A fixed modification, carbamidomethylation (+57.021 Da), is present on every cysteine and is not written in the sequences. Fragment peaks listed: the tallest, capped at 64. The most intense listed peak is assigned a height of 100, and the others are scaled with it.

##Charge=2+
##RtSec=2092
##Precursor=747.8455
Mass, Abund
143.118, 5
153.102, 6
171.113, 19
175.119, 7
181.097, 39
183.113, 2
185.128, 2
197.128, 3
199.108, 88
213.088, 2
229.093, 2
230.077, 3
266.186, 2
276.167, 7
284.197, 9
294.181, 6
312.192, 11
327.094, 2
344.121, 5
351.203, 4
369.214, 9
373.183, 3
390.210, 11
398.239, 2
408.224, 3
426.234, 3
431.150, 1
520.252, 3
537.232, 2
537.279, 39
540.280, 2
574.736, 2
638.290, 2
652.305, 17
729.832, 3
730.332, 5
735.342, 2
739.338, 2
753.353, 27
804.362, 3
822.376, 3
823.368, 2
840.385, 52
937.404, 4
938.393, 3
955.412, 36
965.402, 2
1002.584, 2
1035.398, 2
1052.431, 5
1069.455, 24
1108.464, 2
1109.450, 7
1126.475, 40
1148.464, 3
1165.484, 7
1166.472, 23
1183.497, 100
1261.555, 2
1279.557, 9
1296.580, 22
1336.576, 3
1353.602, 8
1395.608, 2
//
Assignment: (+42.01)-VGLGGNDSTDFNTR
P(correct): 0.75
Measured neutral mass: 1493.676 Da
Peak identities: a2 at 171.113, y1 at 175.119, b2-H2O at 181.097, b2 at 199.108, GGN internal at 229.093, ND internal at 230.077, y2 at 276.167, a3 at 284.197, b3-H2O at 294.181, b3 at 312.192, GGND internal at 344.121, b4-H2O at 351.203, b4 at 369.214, y3-NH3 at 373.183, y3 at 390.210, a5 at 398.239, b5-H2O at 408.224, b5 at 426.234, y4-NH3 at 520.252, y4 at 537.279, b6 at 540.280, y5 at 652.305, y6-H2O at 735.342, precursor-NH3^2+ at 739.338, y6 at 753.353, y7-H2O at 822.376, y7 at 840.385, y8-H2O at 937.404, y8-NH3 at 938.393, y8 at 955.412, y9-NH3 at 1052.431, y9 at 1069.455, y10-H2O at 1108.464, y10-NH3 at 1109.450, y10 at 1126.475, y11-H2O at 1165.484, y11-NH3 at 1166.472, y11 at 1183.497, y12-NH3 at 1279.557, y12 at 1296.580, y13-NH3 at 1336.576, y13 at 1353.602

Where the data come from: Organism of origin: Flavobacterium johnsoniae UW101. Conditions of this sample: strain: UW101; extract: SDS-PAGE gel bands, trypsin digest. For digestion, trypsin was used. The mass spectrometer was Orbitrap Fusion Lumos.